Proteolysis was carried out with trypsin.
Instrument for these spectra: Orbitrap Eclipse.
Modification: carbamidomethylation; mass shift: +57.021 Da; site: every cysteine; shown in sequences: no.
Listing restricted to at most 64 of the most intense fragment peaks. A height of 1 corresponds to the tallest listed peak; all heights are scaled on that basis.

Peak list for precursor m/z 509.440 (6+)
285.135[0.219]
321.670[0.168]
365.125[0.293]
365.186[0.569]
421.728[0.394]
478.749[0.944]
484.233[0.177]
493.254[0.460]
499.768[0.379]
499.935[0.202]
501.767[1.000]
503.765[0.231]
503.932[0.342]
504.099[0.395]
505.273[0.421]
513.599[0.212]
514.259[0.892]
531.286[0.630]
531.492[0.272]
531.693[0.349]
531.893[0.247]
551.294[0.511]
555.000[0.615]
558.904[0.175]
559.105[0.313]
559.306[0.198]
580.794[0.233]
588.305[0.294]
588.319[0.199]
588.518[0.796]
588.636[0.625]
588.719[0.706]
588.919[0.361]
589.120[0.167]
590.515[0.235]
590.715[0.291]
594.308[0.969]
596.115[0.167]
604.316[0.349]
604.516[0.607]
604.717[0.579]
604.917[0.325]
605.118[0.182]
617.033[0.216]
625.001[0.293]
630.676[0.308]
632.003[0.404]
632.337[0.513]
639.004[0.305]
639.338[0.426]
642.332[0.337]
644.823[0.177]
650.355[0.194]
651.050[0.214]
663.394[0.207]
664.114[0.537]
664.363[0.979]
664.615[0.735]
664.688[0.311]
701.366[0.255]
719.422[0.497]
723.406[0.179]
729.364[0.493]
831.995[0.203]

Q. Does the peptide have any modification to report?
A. Nope.

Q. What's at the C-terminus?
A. It is arginine (R).

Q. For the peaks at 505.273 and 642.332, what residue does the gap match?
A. The gap is 137.059, which matches histidine (H), residue mass 137.059.

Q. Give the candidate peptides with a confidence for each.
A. NFHPNVRPVPLELHIQGFNISHTQTR
Assignment confidence: very high, 99%

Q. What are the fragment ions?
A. [(505.273, "y4"), (642.332, "y5"), (321.670, "y5^2+"), (729.364, "y6"), (365.186, "y6^2+"), (421.728, "y7^2+"), (478.749, "y8^2+"), (580.794, "y10^2+"), (644.823, "y11^2+"), (701.366, "y12^2+"), (513.599, "y13^3+"), (551.294, "y14^3+"), (594.308, "y15^3+"), (632.003, "y16^3+"), (531.286, "b9^2+"), (650.355, "b17^3+"), (663.394, "int(PNVRPV)"), (632.337, "y16^3+ iso1")]